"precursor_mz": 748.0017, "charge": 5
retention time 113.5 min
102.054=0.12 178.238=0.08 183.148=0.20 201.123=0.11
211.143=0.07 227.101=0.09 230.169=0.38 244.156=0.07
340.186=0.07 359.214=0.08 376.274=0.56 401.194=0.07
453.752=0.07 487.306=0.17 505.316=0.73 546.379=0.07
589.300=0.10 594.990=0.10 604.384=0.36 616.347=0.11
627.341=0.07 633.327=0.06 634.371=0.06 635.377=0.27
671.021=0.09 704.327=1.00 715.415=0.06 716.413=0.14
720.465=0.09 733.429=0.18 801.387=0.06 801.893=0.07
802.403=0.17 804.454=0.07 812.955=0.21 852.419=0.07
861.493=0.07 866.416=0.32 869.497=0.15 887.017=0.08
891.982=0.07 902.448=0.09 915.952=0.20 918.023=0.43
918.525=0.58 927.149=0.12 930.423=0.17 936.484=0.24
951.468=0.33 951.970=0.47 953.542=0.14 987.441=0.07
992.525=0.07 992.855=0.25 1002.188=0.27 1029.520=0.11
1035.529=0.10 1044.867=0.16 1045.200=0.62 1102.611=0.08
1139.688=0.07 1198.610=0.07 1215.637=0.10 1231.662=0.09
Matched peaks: 376.27: y(1) +K[+229.1629], 505.32: y(2) +E, 604.38: y(3) +V, 733.43: y(4) +E, 1139.69: y(8), 812.96: y(12)^2, 869.50: y(13)^2 +L, 918.02: y(14)^2 +P, 953.54: y(15)^2 +A, 359.21: b(1) +[+229.1629]-E, 589.30: b(3) +TE, 704.33: b(4) +D, 801.39: b(5) +P, 930.42: b(6) +E, 987.44: b(7) +G, 801.89: b(10)^2 +EEK[+229.1629], 866.42: b(11)^2 +E, 915.95: b(12)^2 +V, 951.47: b(13)^2 +A, 936.48: b(21)^3, 1044.87: b(24)^3 +PVE, 487.31: y(2)-H2O, 244.16: y(2)-H2O^2, 715.42: y(4)-H2O, 183.15: PL-CO internal, 211.14: PL internal, 227.10: PE internal, 340.19: PLE internal, 616.35: EEK[+229.1629] internal, 635.38: PLPVEV internal, 102.05: imm E, 230.17: cleaved tag, 918.53: y(14)^2+i, 951.97: b(13)^2+i
Best match: [+229.1629]-ETEDPEGEEK[+229.1629]EVAPLEAERPLPVEVEK[+229.1629] [confident]
Chemical formula: C155[13C]12H270N35[15N]3O57
Precursor mass error: +0.3 ppm
Cleavages seen: 18 of 26
Taxon: Felis catus
Observed mass: 3734.972 Da

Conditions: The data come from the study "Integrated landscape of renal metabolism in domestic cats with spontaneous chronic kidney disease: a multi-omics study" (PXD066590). Species: Felis catus. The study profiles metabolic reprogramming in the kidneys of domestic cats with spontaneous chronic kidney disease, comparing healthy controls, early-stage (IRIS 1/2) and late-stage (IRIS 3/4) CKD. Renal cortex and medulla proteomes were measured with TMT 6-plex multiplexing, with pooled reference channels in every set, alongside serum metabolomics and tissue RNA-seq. The protein sample was treated with trypsin for digestion. MS/MS acquired on Orbitrap Fusion Lumos.